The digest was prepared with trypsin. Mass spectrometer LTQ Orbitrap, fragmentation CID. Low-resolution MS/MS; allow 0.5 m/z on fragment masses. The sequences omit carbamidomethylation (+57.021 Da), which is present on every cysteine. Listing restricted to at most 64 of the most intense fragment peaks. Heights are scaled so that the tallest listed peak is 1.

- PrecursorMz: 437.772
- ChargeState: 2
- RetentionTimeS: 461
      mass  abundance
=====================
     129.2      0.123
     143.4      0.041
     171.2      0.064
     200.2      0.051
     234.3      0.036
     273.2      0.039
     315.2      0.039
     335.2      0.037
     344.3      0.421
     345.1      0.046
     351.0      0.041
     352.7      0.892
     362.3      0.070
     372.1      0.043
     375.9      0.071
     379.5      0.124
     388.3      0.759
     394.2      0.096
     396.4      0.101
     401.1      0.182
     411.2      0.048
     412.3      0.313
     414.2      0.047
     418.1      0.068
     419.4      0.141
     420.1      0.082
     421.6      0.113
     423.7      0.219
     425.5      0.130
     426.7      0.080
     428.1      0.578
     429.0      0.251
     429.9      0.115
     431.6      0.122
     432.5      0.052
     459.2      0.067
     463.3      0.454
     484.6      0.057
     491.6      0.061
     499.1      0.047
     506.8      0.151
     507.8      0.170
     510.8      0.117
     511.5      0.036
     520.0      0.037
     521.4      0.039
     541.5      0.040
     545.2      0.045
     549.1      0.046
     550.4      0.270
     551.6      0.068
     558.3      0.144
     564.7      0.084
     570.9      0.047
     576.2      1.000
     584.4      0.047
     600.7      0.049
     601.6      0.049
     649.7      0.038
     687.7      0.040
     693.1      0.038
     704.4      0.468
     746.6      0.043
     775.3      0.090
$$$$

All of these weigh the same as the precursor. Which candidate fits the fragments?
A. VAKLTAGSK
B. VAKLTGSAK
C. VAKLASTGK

Option A. Matched b and y ions per candidate: 11 for A, 9 for B and 8 for C.

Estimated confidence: 99%
Peak assignments: y2 234.3; y4 362.3; y5 463.3; y6 576.2; y7 704.4; y7²⁺ 352.7; y8 775.3; y8²⁺ 388.3; b2 171.2; b4 412.3; b6 584.4; y1-H2O 129.2; y3-H2O 273.2; y6-H2O 558.3; y8-H2O²⁺ 379.5; b4-H2O 394.2